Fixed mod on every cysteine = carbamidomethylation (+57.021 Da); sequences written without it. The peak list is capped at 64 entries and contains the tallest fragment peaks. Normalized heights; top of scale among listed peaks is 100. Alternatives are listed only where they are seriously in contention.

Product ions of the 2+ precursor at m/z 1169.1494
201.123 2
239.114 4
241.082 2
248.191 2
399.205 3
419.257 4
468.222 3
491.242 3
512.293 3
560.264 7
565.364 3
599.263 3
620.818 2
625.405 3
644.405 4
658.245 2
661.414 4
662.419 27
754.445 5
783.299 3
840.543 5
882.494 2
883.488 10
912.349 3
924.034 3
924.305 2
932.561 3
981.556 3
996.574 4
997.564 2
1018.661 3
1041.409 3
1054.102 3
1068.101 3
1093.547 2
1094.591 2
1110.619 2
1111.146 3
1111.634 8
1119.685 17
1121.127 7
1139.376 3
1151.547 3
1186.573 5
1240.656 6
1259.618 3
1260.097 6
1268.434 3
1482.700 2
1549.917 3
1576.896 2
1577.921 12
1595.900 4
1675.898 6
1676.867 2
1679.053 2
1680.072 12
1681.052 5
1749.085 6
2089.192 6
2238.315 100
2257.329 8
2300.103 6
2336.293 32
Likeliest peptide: K[+4.0251]QDDS[+79.9663]PPR[+6.0201]PIIGPALPPGFIK[+4.0251] 90%
Modifications: a SILAC label on K1, phosphorylation on S5, a heavy SILAC label on R8 and a SILAC label on K21 | Monoisotopic mass: 2336.2841 Da | Error: +0.1 ppm | Bonds covered: 5 of 20 | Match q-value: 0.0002 | Protein: GPALPP motifs-containing protein 1 (GPALPP1, Q8IXQ4) | Location: 101-121 | Order not shown by the fragments: K1-D3, P6-L15, P17-K21
Ions assigned:
565.364: y5
662.419: y6
1680.072: y16
840.543: y16++
924.034: y17++
981.556: y18++
491.242: b4
658.245: b5
1675.898: b15
1749.085: y17-H3PO4
932.561: y18-H3PO4++
1054.102: y20-H3PO4++
1094.591: y20-NH3++
560.264: b5-H3PO4
1577.921: b15-H3PO4
2089.192: b20-H3PO4
399.205: PPGF internal
512.293: PPGFI internal

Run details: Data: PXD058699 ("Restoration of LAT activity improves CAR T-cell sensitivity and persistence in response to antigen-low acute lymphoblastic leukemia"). The sample under study is from Homo sapiens. Protease used: trypsin. MS used: Q Exactive HF-X. Fragment m/z values are singly charged equivalents where a charge could be assigned, and as recorded otherwise.